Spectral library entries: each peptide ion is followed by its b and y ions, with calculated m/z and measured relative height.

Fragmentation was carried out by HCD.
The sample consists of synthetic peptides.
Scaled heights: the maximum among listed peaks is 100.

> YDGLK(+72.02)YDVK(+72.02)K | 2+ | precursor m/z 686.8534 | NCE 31
147.11; 42 [y_1]
279.10; 51 [b_2]
336.12; 73 [b_3]
347.23; 92 [y_2]
446.30; 22 [y_3]
449.20; 6 [b_4]
462.76; 16 [y_6++]
547.81; 2 [y_8++]
561.32; 43 [y_4]
649.32; 5 [b_5]
724.39; 100 [y_5]
812.38; 1 [b_6]
924.50; 79 [y_6]
927.41; 3 [b_7]
1026.48; 1 [b_8]
1037.59; 9 [y_7]
1094.61; 36 [y_8]
1209.64; 28 [y_9]
1226.59; 1 [b_9]

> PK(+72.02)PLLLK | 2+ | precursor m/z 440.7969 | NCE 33
147.11; 91 [y_1]
260.20; 59 [y_2]
298.18; 22 [b_2]
373.28; 98 [y_3]
392.27; 5 [y_6++]
395.23; 17 [b_3]
486.36; 100 [y_4]
508.31; 18 [b_4]
621.40; 5 [b_5]
783.53; 41 [y_6]

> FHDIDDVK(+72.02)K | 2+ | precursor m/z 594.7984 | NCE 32
147.11; 32 [y_1]
285.13; 100 [b_2]
314.64; 1 [b_5++]
347.23; 41 [y_2]
395.22; 2 [y_6++]
400.16; 30 [b_3]
446.30; 16 [y_3]
513.25; 6 [b_4]
521.26; 72 [y_8++]
561.32; 9 [y_4]
628.27; 4 [b_5]
676.35; 12 [y_5]
743.30; 10 [b_6]
789.44; 20 [y_6]
842.37; 16 [b_7]
904.46; 61 [y_7]
1041.52; 1 [y_8]
1042.48; 4 [b_8]

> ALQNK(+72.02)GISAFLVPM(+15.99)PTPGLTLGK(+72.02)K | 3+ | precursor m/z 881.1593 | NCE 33
147.11; 30 [y_1]
185.13; 13 [b_2]
313.19; 21 [b_3]
347.23; 10 [y_2]
404.25; 12 [y_3]
427.23; 7 [b_4]
443.27; 6 [y_8++]
517.33; 9 [y_4]
542.32; 22 [y_10++]
618.38; 7 [y_5]
627.35; 11 [b_5]
664.37; 18 [y_12++]
684.37; 11 [b_6]
797.45; 13 [b_7]
885.54; 60 [y_8]
955.52; 16 [b_9]
1083.64; 100 [y_10]
1102.59; 20 [b_10]
1215.67; 15 [b_11]
1327.73; 56 [y_12]

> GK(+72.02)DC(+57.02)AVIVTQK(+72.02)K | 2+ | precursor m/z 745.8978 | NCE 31
147.11; 43 [y_1]
258.14; 100 [b_2]
347.23; 63 [y_2]
373.17; 61 [b_3]
408.70; 4 [b_7++]
458.23; 9 [b_8++]
475.29; 29 [y_3]
508.76; 3 [b_9++]
533.20; 2 [b_4]
576.34; 88 [y_4]
604.24; 3 [b_5]
675.40; 59 [y_5]
788.49; 94 [y_6]
816.39; 2 [b_7]
887.56; 65 [y_7]
915.46; 10 [b_8]
958.59; 15 [y_8]

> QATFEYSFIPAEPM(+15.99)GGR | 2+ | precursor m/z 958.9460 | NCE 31
175.12; 9 [y_1]
200.10; 15 [b_2]
232.14; 2 [y_2]
289.16; 3 [y_3]
301.15; 13 [b_3]
448.22; 3 [b_4]
472.24; 2 [y_9++]
533.25; 24 [y_5]
577.26; 6 [b_5]
589.29; 3 [y_11++]
662.29; 5 [y_6]
733.33; 6 [y_7]
740.33; 4 [b_6]
827.36; 2 [b_7]
830.38; 100 [y_8]
943.47; 16 [y_9]
974.43; 1 [b_8]
1087.51; 2 [b_9]
1090.54; 9 [y_10]
1177.57; 18 [y_11]
1255.60; 1 [b_11]
1340.63; 9 [y_12]
1384.64; 1 [b_12]
1469.67; 4 [y_13]
1616.74; 1 [y_14]
1717.79; 2 [y_15]
1788.83; 1 [y_16]

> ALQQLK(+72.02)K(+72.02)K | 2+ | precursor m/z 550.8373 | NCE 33
147.11; 61 [y_1]
185.13; 44 [b_2]
313.19; 20 [b_3]
330.72; 6 [y_4++]
347.23; 84 [y_2]
458.78; 12 [y_6++]
515.32; 4 [y_7++]
547.34; 100 [y_3]
554.33; 5 [b_5]
660.43; 83 [y_4]
788.49; 80 [y_5]
916.55; 82 [y_6]
1029.63; 3 [y_7]

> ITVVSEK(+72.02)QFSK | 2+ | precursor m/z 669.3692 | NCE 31
147.11; 80 [y_1]
215.14; 42 [b_2]
234.14; 15 [y_2]
314.21; 12 [b_3]
355.20; 3 [y_5++]
381.21; 15 [y_3]
413.28; 5 [b_4]
509.27; 11 [y_4]
512.77; 7 [y_8++]
562.30; 1 [y_9++]
709.39; 23 [y_5]
838.43; 12 [y_6]
925.46; 100 [y_7]
1024.53; 44 [y_8]
1123.60; 29 [y_9]
1191.63; 1 [b_10]
1224.65; 5 [y_10]

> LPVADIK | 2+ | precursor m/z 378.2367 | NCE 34
147.11; 72 [y_1]
211.14; 9 [b_2]
260.20; 100 [y_2]
310.21; 2 [b_3]
321.69; 17 [y_6++]
375.22; 11 [y_3]
446.26; 43 [y_4]
496.28; 8 [b_5]
545.33; 45 [y_5]
642.38; 32 [y_6]